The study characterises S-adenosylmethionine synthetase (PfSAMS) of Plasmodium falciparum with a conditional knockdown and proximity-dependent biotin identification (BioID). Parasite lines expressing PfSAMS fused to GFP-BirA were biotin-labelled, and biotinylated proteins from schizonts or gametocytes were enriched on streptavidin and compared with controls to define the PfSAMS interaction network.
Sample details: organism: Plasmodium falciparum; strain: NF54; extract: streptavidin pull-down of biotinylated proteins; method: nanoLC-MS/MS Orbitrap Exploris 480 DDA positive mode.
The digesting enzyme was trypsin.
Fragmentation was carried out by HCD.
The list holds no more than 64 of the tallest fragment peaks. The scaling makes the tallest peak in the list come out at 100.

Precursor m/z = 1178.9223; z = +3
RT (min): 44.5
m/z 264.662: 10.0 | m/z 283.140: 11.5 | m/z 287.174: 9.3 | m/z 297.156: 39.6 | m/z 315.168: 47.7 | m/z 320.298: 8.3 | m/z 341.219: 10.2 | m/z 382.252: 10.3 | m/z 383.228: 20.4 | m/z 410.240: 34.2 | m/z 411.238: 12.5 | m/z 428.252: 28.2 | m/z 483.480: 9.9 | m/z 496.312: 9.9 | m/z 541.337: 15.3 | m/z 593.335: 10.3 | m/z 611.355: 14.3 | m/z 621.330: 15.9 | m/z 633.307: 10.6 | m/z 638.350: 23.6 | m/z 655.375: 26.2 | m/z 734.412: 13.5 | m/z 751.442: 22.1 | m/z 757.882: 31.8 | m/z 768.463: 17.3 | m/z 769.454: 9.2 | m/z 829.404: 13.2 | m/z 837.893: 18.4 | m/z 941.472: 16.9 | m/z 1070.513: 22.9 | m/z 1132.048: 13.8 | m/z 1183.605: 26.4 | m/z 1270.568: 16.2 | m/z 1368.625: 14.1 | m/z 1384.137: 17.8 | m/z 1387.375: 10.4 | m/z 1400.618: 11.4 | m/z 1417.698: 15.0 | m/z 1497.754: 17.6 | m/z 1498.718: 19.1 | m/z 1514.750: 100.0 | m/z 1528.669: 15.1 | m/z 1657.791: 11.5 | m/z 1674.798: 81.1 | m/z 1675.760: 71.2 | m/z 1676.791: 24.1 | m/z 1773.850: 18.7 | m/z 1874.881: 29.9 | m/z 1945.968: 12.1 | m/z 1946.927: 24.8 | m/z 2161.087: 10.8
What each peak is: a3 at 287.17, b3-H2O at 297.16, b3 at 315.17, internal LLN at 341.22, b4-H2O at 410.24, b4 at 428.25, b5 at 541.34, y5-H2O at 593.34, y5 at 611.36, b6-NH3 at 638.35, b6 at 655.38, b7-NH3 at 751.44, y13 2+ at 757.88, b7 at 768.46, y14 2+ at 837.89, y8 at 941.47, y9 at 1070.51, y10 at 1183.61, y24 2+ at 1384.14, y12 at 1417.70, y13 at 1514.75, y14 at 1674.80, y15 at 1773.85, y16 at 1874.88
Match: LNSLLNILDNYTSQATVC(+57.02)PSFLENSEHEVVK (0.99)
Mods: carbamidomethylation on C18 | Elemental formula: C154H244N40O53S | Error: +2.9 ppm | Cleavages seen: 14 of 30 | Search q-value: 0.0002 | Measured neutral mass: 3533.745 Da | Stretches of unproven order: L1-S3, L8-A15, S20-F21, N24-E26, H27-K31